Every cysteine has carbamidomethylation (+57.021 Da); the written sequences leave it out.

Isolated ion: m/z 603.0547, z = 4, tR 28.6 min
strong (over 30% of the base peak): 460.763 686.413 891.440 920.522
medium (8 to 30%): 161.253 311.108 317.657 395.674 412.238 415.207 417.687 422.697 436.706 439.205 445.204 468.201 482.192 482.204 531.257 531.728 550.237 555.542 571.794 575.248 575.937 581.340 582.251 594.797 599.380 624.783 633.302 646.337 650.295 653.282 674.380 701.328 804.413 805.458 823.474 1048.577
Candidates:
1. [Acetyl]-MHKEEHEVSVLGAPHSTILPR (very high, 99%)
Modifications: acetylation on the N-terminus
Explained intensity: 57%
Bonds covered: 11 of 20
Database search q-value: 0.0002
Precursor neutral mass: 2408.190 Da
Residues whose order the peaks leave open: M1-K3, E4-H6, G12-A13, T17-R21
Peaks accounted for: 686.41 y6; 920.52 y8; 460.76 y8²⁺; 599.38 y5; 575.25 b9²⁺; 531.73 b8²⁺; 823.47 y7; 674.38 y13²⁺; 482.20 b7²⁺; 701.33 b12-NH3²⁺; 412.24 y7²⁺; 805.46 y7-H2O; 581.34 y11²⁺; 439.21 b3; 624.78 b10²⁺; 417.69 b6²⁺; 550.24 b4-H2O; 1048.58 y10

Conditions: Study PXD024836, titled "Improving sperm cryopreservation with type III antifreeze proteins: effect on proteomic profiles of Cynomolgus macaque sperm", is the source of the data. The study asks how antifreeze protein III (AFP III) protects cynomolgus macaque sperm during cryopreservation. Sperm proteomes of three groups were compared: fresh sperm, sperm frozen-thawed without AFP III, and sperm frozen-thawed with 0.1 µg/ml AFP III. Conditions of this sample: organism: Macaca fascicularis; material: sperm. For digestion, trypsin was used. Data acquired on timsTOF Pro.